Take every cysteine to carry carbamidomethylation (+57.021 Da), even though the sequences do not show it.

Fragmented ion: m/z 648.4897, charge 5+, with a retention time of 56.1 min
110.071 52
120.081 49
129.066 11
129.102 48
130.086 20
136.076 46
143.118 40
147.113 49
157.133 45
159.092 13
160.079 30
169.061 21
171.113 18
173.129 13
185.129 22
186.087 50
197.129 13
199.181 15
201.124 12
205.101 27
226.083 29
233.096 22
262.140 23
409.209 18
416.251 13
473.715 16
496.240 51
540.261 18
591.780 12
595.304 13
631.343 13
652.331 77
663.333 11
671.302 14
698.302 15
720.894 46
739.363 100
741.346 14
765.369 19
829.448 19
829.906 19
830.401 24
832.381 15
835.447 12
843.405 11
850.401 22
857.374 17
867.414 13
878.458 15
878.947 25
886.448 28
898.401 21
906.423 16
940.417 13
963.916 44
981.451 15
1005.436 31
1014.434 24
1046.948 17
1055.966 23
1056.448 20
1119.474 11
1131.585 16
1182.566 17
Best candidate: MTVAHMWFDNQIHEADTTENQSGVSFDK [99%]
Molecular formula: C139H204N38O48S2
Theoretical neutral mass: 3237.4132 Da
Mass error: -0.3 ppm
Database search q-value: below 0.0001
Neutral mass: 3237.412 Da
Peak annotations: y1 at 147.11, y2 at 262.14, y3 at 409.21, y4 at 496.24, y5 at 595.30, y6 at 652.33, y7 at 739.36, y8 at 867.41, y9 at 981.45, b2 at 233.10, b5 at 540.26, b6 at 671.30, b7 at 857.37, b9 at 1119.47, b16²⁺ at 963.92, b17²⁺ at 1014.43, y1-H2O at 129.10, y1-NH3 at 130.09, y8-NH3 at 850.40, b17-H2O²⁺ at 1005.44, b18-H2O²⁺ at 1055.97, b18-NH3²⁺ at 1056.45, a2 at 205.10, int VA-CO at 143.12, int VA at 171.11, int TV-CO at 173.13, int TV at 201.12, H immonium at 110.07, F immonium at 120.08, W immonium at 159.09

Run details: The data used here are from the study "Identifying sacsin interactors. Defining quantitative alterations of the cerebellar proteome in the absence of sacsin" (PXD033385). Species in the dataset: Homo sapiens and Mus musculus. Digestion protease: trypsin. Tandem mass spectra were obtained by HCD.